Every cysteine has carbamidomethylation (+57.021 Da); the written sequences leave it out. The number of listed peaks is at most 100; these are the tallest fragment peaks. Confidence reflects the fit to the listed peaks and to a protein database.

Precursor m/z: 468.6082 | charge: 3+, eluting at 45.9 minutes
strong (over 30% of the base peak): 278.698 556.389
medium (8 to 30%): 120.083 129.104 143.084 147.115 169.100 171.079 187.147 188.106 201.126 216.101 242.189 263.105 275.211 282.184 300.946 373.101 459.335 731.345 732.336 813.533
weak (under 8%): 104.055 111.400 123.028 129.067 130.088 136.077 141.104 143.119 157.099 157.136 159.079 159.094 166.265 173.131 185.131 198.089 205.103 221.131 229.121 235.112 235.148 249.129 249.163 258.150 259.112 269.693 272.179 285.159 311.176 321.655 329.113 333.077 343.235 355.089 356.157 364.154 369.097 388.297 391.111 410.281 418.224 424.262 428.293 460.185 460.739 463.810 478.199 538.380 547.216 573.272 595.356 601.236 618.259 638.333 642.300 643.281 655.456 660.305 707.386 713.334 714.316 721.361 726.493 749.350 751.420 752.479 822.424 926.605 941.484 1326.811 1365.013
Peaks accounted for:
mz,ion
147.12,y1+ +K
275.21,y2+ +K
388.30,y3+ +I
459.34,y4+ +A
556.39,y5+ +P
278.70,y5++
655.46,y6+ +V
726.49,y7+ +A
813.53,y8+ +S
926.61,y9+ +L
463.81,y9++
216.10,b2+ +NT
478.20,b4+ +FD
749.35,b7+ +LSA
129.10,y1-H2O+
130.09,y1-NH3+
198.09,b2-H2O+
460.19,b4-H2O+
573.27,b5-H2O+
660.31,b6-H2O+
731.35,b7-H2O+
732.34,b7-NH3+
188.11,a2+
721.36,a7+
141.10,int PA-CO
157.14,int AI-CO
159.08,int SA
169.10,int PA
173.13,int LS-CO
185.13,int AI
201.13,int LS
221.13,int TF-CO
229.12,int DL
235.11,int FD-CO
242.19,int IK
249.13,int TF
258.15,int SAV
263.11,int FD
282.18,int PAI
364.15,int TFD
410.28,int PAIK
120.08,imm. F
Proposed sequence: NTFDLSAVPAIKK
Estimated probability: 0.99
Other contenders: none close
Modifications: none | Calculated monoisotopic mass: 1402.7820 Da | Precursor mass error: +14.8 ppm | Share of listed intensity explained: 68% | Bonds covered: 10 of 12 | Measured neutral mass: 1402.803 Da

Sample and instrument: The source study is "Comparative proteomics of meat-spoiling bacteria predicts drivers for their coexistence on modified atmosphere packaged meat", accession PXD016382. Conditions of this sample: material: bacterial cells; medium: meat simulation medium; time: exponential growth phase. Proteolysis was carried out with trypsin. The instrument was Q Exactive HF-X, and the fragmentation method was HCD.